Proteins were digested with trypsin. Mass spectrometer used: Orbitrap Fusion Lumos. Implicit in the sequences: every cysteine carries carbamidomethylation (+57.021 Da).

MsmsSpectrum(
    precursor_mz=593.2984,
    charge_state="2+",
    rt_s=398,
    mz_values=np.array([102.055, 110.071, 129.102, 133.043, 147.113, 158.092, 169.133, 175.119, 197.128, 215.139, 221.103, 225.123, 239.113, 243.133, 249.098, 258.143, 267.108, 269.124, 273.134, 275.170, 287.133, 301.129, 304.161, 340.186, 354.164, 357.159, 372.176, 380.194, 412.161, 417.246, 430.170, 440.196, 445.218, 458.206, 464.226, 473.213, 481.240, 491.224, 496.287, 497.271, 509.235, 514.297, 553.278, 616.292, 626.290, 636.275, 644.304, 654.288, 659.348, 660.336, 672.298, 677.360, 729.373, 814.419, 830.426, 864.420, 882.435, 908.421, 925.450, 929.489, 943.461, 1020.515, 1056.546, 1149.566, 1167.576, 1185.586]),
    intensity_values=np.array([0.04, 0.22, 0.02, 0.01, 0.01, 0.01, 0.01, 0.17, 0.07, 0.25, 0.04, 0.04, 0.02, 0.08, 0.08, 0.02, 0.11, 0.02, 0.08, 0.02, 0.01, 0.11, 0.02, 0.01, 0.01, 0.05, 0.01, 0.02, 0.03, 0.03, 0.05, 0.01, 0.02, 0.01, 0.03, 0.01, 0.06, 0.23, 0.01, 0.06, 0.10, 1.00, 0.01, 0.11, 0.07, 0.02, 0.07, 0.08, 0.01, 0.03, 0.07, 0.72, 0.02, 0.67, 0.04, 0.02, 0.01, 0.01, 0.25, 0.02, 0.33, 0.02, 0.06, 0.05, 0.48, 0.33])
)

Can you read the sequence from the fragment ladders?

The precursor, m/z 593.2984 with charge state 2+, has neutral mass 1184.582 Da.

We read the y series from the C-terminus, starting from water plus a proton (19.018):
y1 175.119: +156.101 = R
y2 304.161: +129.042 = E
y3 417.246: +113.085 = L/I
y4 514.297: +97.051 = P
y5 677.360: +163.063 = Y
y6 814.419: +137.059 = H
y7 943.461: +129.042 = E
y8 1056.546: +113.085 = L/I
From the final y ion to the whole peptide (MH+): 129.04 = E

In the b series, reading runs from the N-terminus and begins at a proton (1.007):
b2 243.133: +242.126 = a gap that could be E + L/I, or K + N
b3 372.176: +129.043 = E
b4 509.235: +137.059 = H
b5 672.298: +163.063 = Y
b7 882.435: +210.137 = a gap that could be L/I + P
Last b -> MH+ - H2O (whole peptide): 285.14 = a gap that could be E + R, or V + W

So the match is ELEHYPLER, and its mass works out to 1184.583 Da. Note that the steps do not separate L from I.

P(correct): 99%
Interpreted peaks: y1 +R at 175.119 | y2 +E at 304.161 | y3 +L at 417.246 | y4 +P at 514.297 | y5 +Y at 677.360 | y6 +H at 814.419 | y7 +E at 943.461 | y8 +L at 1056.546 | b2 +EL at 243.133 | b3 +E at 372.176 | b4 +H at 509.235 | b5 +Y at 672.298 | b7 +PL at 882.435 | y1-NH3 at 158.092 | y2-NH3 at 287.133 | y4-H2O at 496.287 | y4-NH3 at 497.271 | y5-H2O at 659.348 | y5-NH3 at 660.336 | y7-H2O at 925.450 | b2-H2O at 225.123 | b3-H2O at 354.164 | b4-H2O at 491.224 | b5-H2O at 654.288 | b7-H2O at 864.420 | a1 at 102.055 | a2 at 215.139 | a4 at 481.240 | a5 at 644.304 | prec at 1185.586 | int. EH-CO at 239.113 | int. EH-H2O at 249.098 | int. EH at 267.108 | int. HY-CO at 273.134 | int. HY at 301.129 | int. PLE at 340.186 | int. LEH at 380.194 | int. EHY-H2O at 412.161 | int. EHY at 430.170 | immonium H at 110.071